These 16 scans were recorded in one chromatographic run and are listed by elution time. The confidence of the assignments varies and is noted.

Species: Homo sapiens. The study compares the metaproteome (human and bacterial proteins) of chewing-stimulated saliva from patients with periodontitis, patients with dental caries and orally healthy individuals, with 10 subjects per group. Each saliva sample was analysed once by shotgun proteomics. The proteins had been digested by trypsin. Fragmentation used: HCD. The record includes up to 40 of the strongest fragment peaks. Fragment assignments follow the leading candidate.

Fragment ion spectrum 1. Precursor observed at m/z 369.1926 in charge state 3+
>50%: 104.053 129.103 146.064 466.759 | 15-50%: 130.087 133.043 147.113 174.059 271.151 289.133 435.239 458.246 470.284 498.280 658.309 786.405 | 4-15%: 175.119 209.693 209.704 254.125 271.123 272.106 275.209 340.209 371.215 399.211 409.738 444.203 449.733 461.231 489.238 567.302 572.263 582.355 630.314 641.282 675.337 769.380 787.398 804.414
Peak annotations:
  147.113 y1
  275.209 y2
  435.239 y3
  409.738 y6^2
  466.759 y7^2
  174.059 b1
  444.203 b3
  572.263 b4
  129.103 y1-18
  130.087 y1-17
  458.246 y7-17^2
  146.064 a1
  271.151 internal-NR
  289.133 internal-C(+57.02)K
  399.211 internal-NRQ
  498.280 internal-NRQV
  104.053 imm M
  133.043 imm C(cam)
Match: (+42.01)-MNRQVC(+57.02)KK [99%]
Formula: C44H80N16O13S2 | Calculated mass: 1104.5532 Da | Precursor neutral mass: 1104.556 Da

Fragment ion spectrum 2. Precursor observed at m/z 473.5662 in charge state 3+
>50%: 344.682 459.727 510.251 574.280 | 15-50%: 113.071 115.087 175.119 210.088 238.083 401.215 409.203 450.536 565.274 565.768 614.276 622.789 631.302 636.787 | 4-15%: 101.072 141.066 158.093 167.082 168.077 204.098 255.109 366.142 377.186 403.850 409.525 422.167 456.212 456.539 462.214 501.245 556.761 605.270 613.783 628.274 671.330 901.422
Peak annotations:
  175.119 y1
  401.215 y3
  344.682 y5^2
  409.203 y6^2
  459.727 y7^2
  510.251 y8^2
  574.280 y9^2
  501.245 b4
  622.789 b10^2
  158.093 y1-17
  671.330 y5-17
  901.422 y7-17
  565.274 y9-18^2
  565.768 y9-17^2
  255.109 b2-17
  613.783 b10-18^2
  614.276 b10-17^2
  101.072 imm Q
Match: RN(+0.98)QTTEMRPER [95%]
Formula: C55H95N21O21S | Calculated mass: 1417.6732 Da | Precursor neutral mass: 1417.677 Da

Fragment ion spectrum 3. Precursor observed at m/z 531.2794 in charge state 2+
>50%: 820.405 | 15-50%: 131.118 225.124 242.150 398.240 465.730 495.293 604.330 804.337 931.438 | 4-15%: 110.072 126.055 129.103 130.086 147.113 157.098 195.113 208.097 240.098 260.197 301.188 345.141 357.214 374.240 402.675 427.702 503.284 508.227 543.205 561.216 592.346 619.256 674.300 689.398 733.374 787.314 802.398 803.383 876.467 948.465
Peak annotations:
  147.113 y1
  260.197 y2
  374.240 y3
  503.284 y4
  604.330 y5
  733.374 y6
  820.405 y7
  948.465 y8
  242.150 b2
  129.103 y1-18
  130.086 y1-17
  357.214 y3-17
  802.398 y7-18
  803.383 y7-17
  931.438 y8-17
  465.730 y8-18^2
  225.124 b2-17
  301.188 a3
  345.141 internal-QSQ(+0.98)
Match: LQSQ(+0.98)TENLK [99%]
Formula: C44H76N12O18 | Calculated mass: 1060.5401 Da | Precursor neutral mass: 1060.544 Da

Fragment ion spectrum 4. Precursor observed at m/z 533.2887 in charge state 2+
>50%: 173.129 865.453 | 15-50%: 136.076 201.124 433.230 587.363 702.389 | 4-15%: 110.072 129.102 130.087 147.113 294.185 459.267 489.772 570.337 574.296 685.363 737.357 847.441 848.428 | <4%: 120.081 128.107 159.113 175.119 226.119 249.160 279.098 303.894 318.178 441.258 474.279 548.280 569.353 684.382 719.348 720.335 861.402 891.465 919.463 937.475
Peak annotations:
  147.113 y1
  318.178 y3
  474.279 y4
  587.363 y5
  294.185 y5^2
  702.389 y6
  865.453 y7
  433.230 y7^2
  489.772 y8^2
  201.124 b2
  919.463 b8
  129.102 y1-18
  130.087 y1-17
  570.337 y5-17
  685.363 y6-17
  848.428 y7-17
  173.129 a2
  891.465 a8
  279.098 internal-YN(+0.98)
  441.258 internal-LRGN
  548.280 internal-YN(+0.98)LR
  136.076 imm Y
Match: SLYN(+0.98)LRGNK [99%]
Formula: C46H76N14O15 | Calculated mass: 1064.5615 Da | Precursor neutral mass: 1064.563 Da

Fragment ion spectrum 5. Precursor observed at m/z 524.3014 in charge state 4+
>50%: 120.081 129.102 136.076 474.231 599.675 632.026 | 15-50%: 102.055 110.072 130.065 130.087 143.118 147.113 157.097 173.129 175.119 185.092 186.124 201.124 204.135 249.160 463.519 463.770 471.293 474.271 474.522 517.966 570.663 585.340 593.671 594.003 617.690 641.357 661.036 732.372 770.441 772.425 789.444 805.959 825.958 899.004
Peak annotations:
  147.113 y1
  204.135 y2
  805.959 y15^2
  570.663 y16^3
  899.004 y17^2
  599.675 y17^3
  632.026 y18^3
  474.271 y18^4
  661.036 y19^3
  201.124 b2
  129.102 y1-18
  130.087 y1-17
  186.124 y2-18
  173.129 a2
  474.522 y18^4+i
Match: ISPSVLRN(+0.98)SRPRPASLGTGK [90%]
Formula: C89H156N30O28 | Calculated mass: 2093.1705 Da | Precursor neutral mass: 2093.176 Da

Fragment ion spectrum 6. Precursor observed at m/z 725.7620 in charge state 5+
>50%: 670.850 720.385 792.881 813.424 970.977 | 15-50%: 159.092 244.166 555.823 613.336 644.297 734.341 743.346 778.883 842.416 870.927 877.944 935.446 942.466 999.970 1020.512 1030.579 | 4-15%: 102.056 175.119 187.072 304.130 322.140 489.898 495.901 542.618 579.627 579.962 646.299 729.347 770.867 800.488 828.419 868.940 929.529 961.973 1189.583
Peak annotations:
  175.119 y1
  555.823 y9^2
  613.336 y10^2
  670.850 y11^2
  720.385 y12^2
  813.424 y13^2
  542.618 y13^3
  877.944 y14^2
  942.466 y15^2
  970.977 y16^2
  1020.512 y17^2
  646.299 b5
  644.297 b11^2
  743.346 b13^2
  495.901 b13^3
  792.881 b14^2
  842.416 b15^2
  870.927 b16^2
  935.446 b17^2
  999.970 b18^2
  868.940 y14-18^2
  961.973 y16-18^2
  734.341 b13-18^2
  187.072 internal-EG
  102.056 imm E
  159.092 imm W
Match: RC(+57.02)VTEGQGDRQPTVVGEEWVDDHSRETVILR as its M+1 isotope [90%]
Formula: C151H243N49O53S | Calculated mass: 3622.7547 Da | Precursor neutral mass: 3623.774 Da (M+1 peak)

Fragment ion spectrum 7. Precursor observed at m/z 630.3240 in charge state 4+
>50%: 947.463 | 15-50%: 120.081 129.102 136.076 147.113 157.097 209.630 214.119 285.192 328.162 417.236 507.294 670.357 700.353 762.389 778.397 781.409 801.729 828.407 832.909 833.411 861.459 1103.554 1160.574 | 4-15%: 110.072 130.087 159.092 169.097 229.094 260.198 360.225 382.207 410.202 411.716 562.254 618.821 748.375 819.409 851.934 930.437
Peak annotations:
  147.113 y1
  360.225 y3
  507.294 y4
  670.357 y5
  947.463 y7
  1103.554 y9
  1160.574 y10
  129.102 y1-18
  130.087 y1-17
  930.437 y7-17
  157.097 internal-VG
  214.119 internal-VN
  328.162 internal-GGVN
  120.081 imm F
  136.076 imm Y
Match: PLQVM(+15.99)AAYQQIVGGVNYYFNVK [90%]
Formula: C117H176N28O32S | Calculated mass: 2517.2726 Da | Precursor neutral mass: 2517.267 Da

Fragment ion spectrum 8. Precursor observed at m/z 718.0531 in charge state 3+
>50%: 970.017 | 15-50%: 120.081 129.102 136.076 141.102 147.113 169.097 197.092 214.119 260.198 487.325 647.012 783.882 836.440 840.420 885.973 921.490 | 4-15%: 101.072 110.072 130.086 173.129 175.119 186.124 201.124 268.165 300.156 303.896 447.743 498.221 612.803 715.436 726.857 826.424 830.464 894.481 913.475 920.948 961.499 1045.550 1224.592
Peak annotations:
  147.113 y1
  260.198 y2
  487.325 y4
  715.436 y6
  830.464 y7
  1045.550 y9
  836.440 y14^2
  885.973 y15^2
  921.490 y16^2
  970.017 y17^2
  647.012 y17^3
  214.119 b2
  129.102 y1-18
  130.086 y1-17
  961.499 y17-17^2
  197.092 b2-17
  186.124 a2
  141.102 internal-PA-28
  169.097 internal-PA
  268.165 internal-PAV
  101.072 imm Q
Match: VNPAVIRN(+0.98)NQSQDLDNLIK [40%]; alternatively VNPAVIRNN(+0.98)QSQDLDNLIK [30%]; alternatively VNPAVIRNNQ(+0.98)SQDLDNLIK [25%]
Too few site-determining ions to place the modification firmly.
Precursor neutral mass: 2151.137 Da

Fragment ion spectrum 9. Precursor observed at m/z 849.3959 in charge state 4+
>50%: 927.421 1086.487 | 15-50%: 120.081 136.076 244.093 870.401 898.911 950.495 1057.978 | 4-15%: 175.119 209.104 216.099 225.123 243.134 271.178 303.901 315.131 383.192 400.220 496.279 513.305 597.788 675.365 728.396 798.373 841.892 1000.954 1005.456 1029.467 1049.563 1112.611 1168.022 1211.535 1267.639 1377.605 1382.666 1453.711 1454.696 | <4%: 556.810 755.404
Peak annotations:
  175.119 y1
  597.788 y12^2
  798.373 y15^2
  841.892 y16^2
  870.401 y17^2
  898.911 y18^2
  927.421 y19^2
  1000.954 y20^2
  1029.467 y21^2
  1057.978 y22^2
  1086.487 y23^2
  1168.022 y24^2
  1211.535 y25^2
  1377.605 y29^2
  216.099 internal-QS
  120.081 imm F
  136.076 imm Y
Match: (+43.01)-SLRLQSSSASYGGGFGGGSC(+57.02)QLGGGRGVSTC(+57.02)STR [90%]
Formula: C135H220N48O51S2 | Calculated mass: 3393.5538 Da | Precursor neutral mass: 3393.554 Da

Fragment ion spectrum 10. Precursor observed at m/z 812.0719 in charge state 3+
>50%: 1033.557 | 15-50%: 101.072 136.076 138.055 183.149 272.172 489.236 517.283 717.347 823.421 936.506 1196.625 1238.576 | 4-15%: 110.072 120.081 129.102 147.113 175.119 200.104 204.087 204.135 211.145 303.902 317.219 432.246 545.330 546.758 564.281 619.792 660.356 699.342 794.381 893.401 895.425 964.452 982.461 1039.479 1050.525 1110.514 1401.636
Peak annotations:
  147.113 y1
  204.135 y2
  317.219 y3
  432.246 y4
  545.330 y5
  660.356 y6
  823.421 y7
  936.506 y8
  1033.557 y9
  517.283 y9^2
  1196.625 y10
  200.104 b2
  794.381 b7
  895.425 b8
  982.461 b9
  1110.514 b10
  1238.576 b11
  619.792 b11^2
  1401.636 b12
  129.102 y1-18
  964.452 b9-18
  546.758 b10-18^2
  183.149 internal-PL-28
  211.145 internal-PL
  489.236 internal-PLYD
  717.347 internal-PLYDLD
  101.072 imm Q
  110.072 imm H
  136.076 imm Y
Match: AQQIHSQ(+0.98)TSQQYPLYDLDLGK [50%]; alternatively AQQ(+0.98)IHSQTSQQYPLYDLDLGK [45%]
Too few site-determining ions to place the modification firmly.
Precursor neutral mass: 2433.194 Da

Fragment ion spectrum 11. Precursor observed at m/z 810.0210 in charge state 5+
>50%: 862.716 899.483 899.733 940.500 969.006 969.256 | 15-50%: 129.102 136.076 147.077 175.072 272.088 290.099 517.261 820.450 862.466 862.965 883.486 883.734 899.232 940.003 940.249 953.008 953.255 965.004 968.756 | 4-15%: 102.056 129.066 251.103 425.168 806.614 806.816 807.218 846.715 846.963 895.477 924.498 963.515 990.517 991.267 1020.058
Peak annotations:
  963.515 y16^2
  1020.058 y17^2
  175.072 b2
  290.099 b3
  129.102 y1-18
  272.088 b3-18
  147.077 a2
  806.614 precursor-17^5
  102.056 imm E
  136.076 imm Y
  806.816 precursor-17^5+i
Match: SSDYFGNGRVTEFKYGAKLGTVIRKWNGEKM(+15.99)SYLK [60%]; alternatively none of these [40%]
Precursor neutral mass: 4045.069 Da

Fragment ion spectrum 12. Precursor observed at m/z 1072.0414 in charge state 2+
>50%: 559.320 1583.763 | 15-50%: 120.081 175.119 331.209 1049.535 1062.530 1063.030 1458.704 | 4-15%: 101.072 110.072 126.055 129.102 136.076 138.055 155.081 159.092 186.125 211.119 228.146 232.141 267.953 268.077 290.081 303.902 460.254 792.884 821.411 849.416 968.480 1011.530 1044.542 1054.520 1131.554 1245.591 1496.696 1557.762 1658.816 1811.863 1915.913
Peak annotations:
  175.119 y1
  232.141 y2
  331.209 y3
  460.254 y4
  559.320 y5
  821.411 y7
  968.480 y8
  1131.554 y9
  1245.591 y10
  1458.704 y13
  1557.762 y14
  1658.816 y15
  228.146 b2
  1011.530 b10
  1583.763 b14
  1811.863 b16
  211.119 b2-17
  1062.530 precursor-18^2
  1063.030 precursor-17^2
  101.072 imm Q
  120.081 imm F
  136.076 imm Y
Match: ARQQTVGGVNYFFDVEVGR as its M+1 isotope [90%]
Formula: C95H144N28O29 | Calculated mass: 2141.0654 Da | Precursor neutral mass: 2142.068 Da (M+1 peak)

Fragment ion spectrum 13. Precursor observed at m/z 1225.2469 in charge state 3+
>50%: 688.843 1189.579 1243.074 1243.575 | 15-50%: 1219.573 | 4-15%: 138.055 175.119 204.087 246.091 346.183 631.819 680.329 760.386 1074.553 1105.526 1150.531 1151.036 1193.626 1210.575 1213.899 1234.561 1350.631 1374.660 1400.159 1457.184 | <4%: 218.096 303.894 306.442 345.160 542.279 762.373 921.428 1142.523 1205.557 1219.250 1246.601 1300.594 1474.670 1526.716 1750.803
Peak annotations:
  175.119 y1
  346.183 y3
  631.819 y12^2
  688.843 y13^2
  1150.531 y20^2
  1243.074 y22^2
  1300.594 y23^2
  246.091 b2
  345.160 b3
  762.373 b6
  1074.553 b9
  1189.579 b10
  1246.601 b11
  1374.660 b12
  542.279 y5-17
  760.386 y7-17
  680.329 y13-17^2
  1474.670 y14-17
  1205.557 y21-18^2
  1234.561 y22-17^2
  218.096 a2
  1219.250 precursor-18^3
  1219.573 precursor-17^3
  1151.036 y20^2+i
  1243.575 y22^2+i
Match: NMVNFRNVVDGQPFTNWYDNGSNQVAFGRGNR [90%]
Formula: C159H233N51O49S | Calculated mass: 3672.7029 Da | Precursor neutral mass: 3672.719 Da

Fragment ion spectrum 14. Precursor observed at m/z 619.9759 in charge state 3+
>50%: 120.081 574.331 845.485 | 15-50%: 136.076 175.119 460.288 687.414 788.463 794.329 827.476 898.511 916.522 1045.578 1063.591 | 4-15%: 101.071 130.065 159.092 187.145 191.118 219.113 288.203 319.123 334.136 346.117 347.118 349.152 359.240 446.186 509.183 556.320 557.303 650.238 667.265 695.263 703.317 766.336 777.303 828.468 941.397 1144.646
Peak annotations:
  175.119 y1
  288.203 y2
  359.240 y3
  460.288 y4
  574.331 y5
  687.414 y6
  788.463 y7
  845.485 y8
  916.522 y9
  1063.591 y10
  349.152 b3
  509.183 b4
  695.263 b5
  794.329 b6
  941.397 b7
  556.320 y5-18
  557.303 y5-17
  827.476 y8-18
  898.511 y9-18
  1045.578 y10-18
  1144.646 y11-18
  777.303 b6-17
  667.265 a5
  766.336 a6
  191.118 internal-FA-28
  219.113 internal-FA
  319.123 internal-C(+57.02)W-28
  346.117 internal-GQC(+57.02)
  347.118 internal-C(+57.02)W
  446.186 internal-C(+57.02)WV
  101.071 imm Q
  120.081 imm F
  136.076 imm Y
  159.092 imm W
Match: YGQC(+57.02)WVFAGTLNTALR as its M+1 isotope [90%]
Formula: C84H125N23O23S | Calculated mass: 1855.9039 Da | Precursor neutral mass: 1856.906 Da (M+1 peak)

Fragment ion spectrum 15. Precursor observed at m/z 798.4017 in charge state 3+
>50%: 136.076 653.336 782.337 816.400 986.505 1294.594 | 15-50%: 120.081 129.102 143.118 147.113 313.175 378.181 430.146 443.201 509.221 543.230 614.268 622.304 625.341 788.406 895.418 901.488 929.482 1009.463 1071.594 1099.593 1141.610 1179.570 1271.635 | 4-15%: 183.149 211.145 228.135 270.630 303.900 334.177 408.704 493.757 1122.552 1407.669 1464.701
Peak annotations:
  147.113 y1
  378.181 y3
  509.221 y4
  622.304 y5
  782.337 y6
  895.418 y7
  1009.463 y8
  1122.552 y9
  1179.570 y10
  1294.594 y11
  1407.669 y12
  1464.701 y13
  443.201 b4
  270.630 b5^2
  653.336 b6
  816.400 b7
  408.704 b7^2
  929.482 b8
  986.505 b9
  493.757 b9^2
  1099.593 b10
  1271.635 b12
  129.102 y1-18
  625.341 a6
  788.406 a7
  901.488 a8
  1071.594 a10
  183.149 internal-PI-28
  211.145 internal-PI
  228.135 internal-LN
  334.177 internal-YLG
  136.076 imm Y
Match: DRGNPIYLGLN(+0.98)GLNLC(+57.02)LMC(+57.02)AK [99%]
Formula: C102H169N29O31S3 | Calculated mass: 2392.1701 Da | Precursor neutral mass: 2392.183 Da

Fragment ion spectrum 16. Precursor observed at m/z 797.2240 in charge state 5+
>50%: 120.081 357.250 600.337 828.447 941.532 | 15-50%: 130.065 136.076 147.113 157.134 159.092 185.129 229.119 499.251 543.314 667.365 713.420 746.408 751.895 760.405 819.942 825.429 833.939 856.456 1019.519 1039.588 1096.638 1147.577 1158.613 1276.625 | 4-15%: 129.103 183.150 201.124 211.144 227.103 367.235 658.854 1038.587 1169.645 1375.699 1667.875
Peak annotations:
  147.113 y1
  357.250 y3
  543.314 y5
  600.337 y6
  713.420 y7
  828.447 y8
  941.532 y9
  1169.645 y11
  1158.613 y21^2
  185.129 b2
  667.365 b12^2
  760.405 b13^2
  833.939 b14^2
  129.103 y1-18
  658.854 b12-17^2
  751.895 b13-17^2
  825.429 b14-17^2
  157.134 a2
  183.150 internal-PI-28
  201.124 internal-LD-28
  211.144 internal-PI
  227.103 internal-PE
  229.119 internal-LD
  499.251 internal-PEGSK
  120.081 imm F
  136.076 imm Y
  159.092 imm W
Match: AILDKLHNLNSNWFPEGSKPFIYQEVIDLGGEPIK [90%]
Formula: C185H281N45O53 | Calculated mass: 3981.0676 Da | Precursor neutral mass: 3981.084 Da